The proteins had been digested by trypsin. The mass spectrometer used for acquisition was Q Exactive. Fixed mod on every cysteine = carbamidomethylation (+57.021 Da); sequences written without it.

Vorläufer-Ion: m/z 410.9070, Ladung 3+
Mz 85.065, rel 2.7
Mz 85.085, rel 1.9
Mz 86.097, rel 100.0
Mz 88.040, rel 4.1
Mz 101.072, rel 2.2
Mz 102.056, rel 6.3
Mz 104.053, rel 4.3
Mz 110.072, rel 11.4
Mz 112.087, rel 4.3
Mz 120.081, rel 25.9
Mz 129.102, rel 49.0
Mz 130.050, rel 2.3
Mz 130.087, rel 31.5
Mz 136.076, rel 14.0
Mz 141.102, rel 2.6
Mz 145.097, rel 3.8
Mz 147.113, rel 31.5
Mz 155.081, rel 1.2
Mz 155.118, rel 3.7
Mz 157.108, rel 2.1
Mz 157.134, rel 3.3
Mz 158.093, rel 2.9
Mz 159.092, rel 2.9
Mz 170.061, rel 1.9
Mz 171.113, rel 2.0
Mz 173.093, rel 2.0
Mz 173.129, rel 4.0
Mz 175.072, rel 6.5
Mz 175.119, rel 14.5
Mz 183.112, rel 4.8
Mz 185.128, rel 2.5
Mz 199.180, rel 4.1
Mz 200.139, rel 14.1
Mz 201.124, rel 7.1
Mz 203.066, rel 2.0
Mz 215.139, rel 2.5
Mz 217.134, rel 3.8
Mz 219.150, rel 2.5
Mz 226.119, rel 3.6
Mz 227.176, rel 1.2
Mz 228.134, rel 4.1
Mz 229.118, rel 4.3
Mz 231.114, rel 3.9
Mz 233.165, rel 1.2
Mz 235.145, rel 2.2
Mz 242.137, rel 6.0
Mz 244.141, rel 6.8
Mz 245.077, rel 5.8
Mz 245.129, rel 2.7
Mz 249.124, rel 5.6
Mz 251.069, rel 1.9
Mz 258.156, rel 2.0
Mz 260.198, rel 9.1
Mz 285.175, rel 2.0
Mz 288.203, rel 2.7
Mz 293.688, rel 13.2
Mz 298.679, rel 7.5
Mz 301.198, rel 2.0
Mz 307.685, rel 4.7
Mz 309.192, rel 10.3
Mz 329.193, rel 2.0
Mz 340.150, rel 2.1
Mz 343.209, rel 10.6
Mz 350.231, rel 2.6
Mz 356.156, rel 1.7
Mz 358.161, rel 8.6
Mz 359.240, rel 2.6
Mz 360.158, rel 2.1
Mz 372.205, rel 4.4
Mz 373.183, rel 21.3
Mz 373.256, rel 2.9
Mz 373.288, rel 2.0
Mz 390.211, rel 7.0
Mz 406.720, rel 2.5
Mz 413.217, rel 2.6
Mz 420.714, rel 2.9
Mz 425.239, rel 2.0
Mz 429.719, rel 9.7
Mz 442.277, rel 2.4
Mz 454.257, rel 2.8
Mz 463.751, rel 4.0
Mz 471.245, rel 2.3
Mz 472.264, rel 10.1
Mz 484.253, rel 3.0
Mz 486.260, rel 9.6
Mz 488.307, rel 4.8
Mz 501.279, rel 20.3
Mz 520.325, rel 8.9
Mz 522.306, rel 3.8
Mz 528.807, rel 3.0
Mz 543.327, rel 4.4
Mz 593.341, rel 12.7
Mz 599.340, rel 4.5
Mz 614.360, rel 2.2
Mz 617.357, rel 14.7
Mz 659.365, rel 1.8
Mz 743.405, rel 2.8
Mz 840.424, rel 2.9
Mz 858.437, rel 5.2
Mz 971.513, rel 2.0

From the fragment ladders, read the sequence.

The precursor, m/z 410.9070 with charge state 3+, has neutral mass 1229.699 Da.

y series, C-terminal end first, starting from the mass of water plus a proton (19.018):
y1 147.113: +128.095 = K
y2 260.198: +113.085 = L/I
y4 488.307: +228.109 = possibly D + L/I, or E + V, or M + P
y5 617.357: +129.050 = E
MH+ minus the last y ion: 613.35 = residues not identified by this step

b series read N-terminus first; origin at a proton (1.007):
b2 258.156: +257.149 = possibly E + K, or R + T
b3 373.183: +115.027 = D
b4 501.279: +128.096 = K
b5 614.360: +113.081 = L/I
b6 743.405: +129.045 = E
b7 858.437: +115.032 = D
b8 971.513: +113.076 = L/I
Beyond the last b ion, up to the whole peptide (MH+, less water): 241.18 = possibly K + L/I

Reading, N- to C-terminus: [257.149 Da]DKLEDLLK (unresolved stretches are given as masses). Mass does not tell L from I, so L stands for either.

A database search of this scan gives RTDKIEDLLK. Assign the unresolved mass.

Gap 257.149 -> RT (257.149)
The peptide's calculated mass is 1229.698 Da.

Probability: 99%
Ions assigned: 147.113 [y1+]; 260.198 [y2+]; 488.307 [y4+]; 617.357 [y5+]; 258.156 [b2+]; 373.183 [b3+]; 501.279 [b4+]; 614.360 [b5+]; 307.685 [b5++]; 743.405 [b6+]; 372.205 [b6++]; 858.437 [b7+]; 429.719 [b7++]; 971.513 [b8+]; 486.260 [b8++]; 129.102 [y1-H2O+]; 130.087 [y1-NH3+]; 599.340 [y5-H2O+]; 528.807 [y9-H2O++]; 356.156 [b3-NH3+]; 484.253 [b4-NH3+]; 242.137 [b4-H2O++]; 298.679 [b5-H2O++]; 840.424 [b7-H2O+]; 420.714 [b7-H2O++]; 199.180 [LL-CO internal]; 201.124 [DL-CO internal]; 227.176 [LL internal]; 229.118 [DL internal]; 245.077 [ED internal]; 340.150 [IED-H2O internal]; 358.161 [IED internal]; 471.245 [IEDL internal]; 86.097 [imm. L/I]; 88.040 [imm. D]; 102.056 [imm. E]; 112.087 [imm. R-NH3]